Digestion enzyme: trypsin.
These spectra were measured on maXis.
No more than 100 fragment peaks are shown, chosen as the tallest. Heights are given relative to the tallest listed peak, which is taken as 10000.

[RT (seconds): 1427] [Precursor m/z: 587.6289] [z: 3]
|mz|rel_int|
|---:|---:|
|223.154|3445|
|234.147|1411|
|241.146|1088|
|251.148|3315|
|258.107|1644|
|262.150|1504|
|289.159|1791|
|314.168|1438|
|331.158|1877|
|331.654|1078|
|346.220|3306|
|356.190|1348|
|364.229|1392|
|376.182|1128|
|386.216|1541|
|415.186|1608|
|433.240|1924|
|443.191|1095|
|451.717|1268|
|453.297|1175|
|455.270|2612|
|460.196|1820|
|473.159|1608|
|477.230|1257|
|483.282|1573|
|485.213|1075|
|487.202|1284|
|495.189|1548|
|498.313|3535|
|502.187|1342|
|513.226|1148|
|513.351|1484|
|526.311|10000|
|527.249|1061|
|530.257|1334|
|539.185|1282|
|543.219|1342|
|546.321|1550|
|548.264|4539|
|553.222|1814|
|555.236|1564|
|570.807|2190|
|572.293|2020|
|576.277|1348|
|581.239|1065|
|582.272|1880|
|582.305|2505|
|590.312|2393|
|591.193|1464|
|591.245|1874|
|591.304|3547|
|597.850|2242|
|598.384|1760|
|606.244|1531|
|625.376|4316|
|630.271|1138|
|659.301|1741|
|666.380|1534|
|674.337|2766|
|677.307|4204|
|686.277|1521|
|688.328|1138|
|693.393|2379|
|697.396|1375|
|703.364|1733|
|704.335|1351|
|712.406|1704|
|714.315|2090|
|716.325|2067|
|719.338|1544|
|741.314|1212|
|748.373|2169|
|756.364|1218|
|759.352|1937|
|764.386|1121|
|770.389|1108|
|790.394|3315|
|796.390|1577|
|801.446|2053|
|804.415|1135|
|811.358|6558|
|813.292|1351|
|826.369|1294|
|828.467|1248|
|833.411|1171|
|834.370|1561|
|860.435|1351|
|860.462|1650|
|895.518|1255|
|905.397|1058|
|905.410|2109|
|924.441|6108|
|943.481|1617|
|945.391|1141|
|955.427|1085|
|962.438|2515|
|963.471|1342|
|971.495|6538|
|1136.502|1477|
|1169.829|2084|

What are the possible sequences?
RLANAVSSGDLEAQDSK (confident)

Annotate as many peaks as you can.
y2 at 234.15 | LEA internal at 314.17 | y3-H2O at 331.16 | ANAV internal at 356.19 | b4 at 455.27 | y4-NH3 at 460.20 | y4 at 477.23 | a5 at 498.31 | b5 at 526.31 | y5-H2O at 530.26 | y5 at 548.26 | b6 at 625.38 | y6-H2O at 659.30 | y6 at 677.31 | b7 at 712.41 | b15++ at 764.39 | y7 at 790.39 | y8 at 905.41 | y9 at 962.44 | b10 at 971.50 | y11 at 1136.50

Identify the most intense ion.
The signal at m/z 526.311 corresponds to b5, namely the first 5 residues (RLANA), charge 1+.

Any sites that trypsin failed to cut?
Missed cleavages: 1; C-terminal to R1.

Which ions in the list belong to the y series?
y2, y4, y5, y6, y7, y8, y9 and y11.